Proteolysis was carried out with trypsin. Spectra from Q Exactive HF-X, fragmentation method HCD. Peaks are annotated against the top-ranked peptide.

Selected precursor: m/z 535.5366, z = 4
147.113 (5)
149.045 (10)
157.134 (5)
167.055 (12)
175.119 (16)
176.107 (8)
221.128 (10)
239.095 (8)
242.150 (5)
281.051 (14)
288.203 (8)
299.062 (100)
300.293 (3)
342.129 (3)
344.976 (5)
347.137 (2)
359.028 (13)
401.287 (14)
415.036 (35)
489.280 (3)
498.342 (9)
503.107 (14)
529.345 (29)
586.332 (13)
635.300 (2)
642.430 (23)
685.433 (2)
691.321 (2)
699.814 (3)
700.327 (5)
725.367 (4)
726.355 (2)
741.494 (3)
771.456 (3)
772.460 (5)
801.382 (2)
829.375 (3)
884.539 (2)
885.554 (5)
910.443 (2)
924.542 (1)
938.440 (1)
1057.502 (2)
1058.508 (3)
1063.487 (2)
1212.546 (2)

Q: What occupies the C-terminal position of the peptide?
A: Arginine, R.

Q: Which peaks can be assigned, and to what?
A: y1 at 175.119; y2 at 288.203; y3 at 401.287; y4 at 529.345; y5 at 642.430; y6 at 741.494; b8 at 910.443; b9 at 1057.502; b11^2+ at 635.300; b12^2+ at 699.814; a2 at 221.128; int PDE at 342.129; int PKDFPD at 700.327; b9 13C at 1058.508

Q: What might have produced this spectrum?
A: FTSPHPKDFPDEVLQLIR
How sure: 99%

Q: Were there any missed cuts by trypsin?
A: 1, namely after K7.

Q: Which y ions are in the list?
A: y1, y2, y3, y4, y5 and y6.

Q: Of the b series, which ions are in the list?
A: b8, b9, b11 and b12.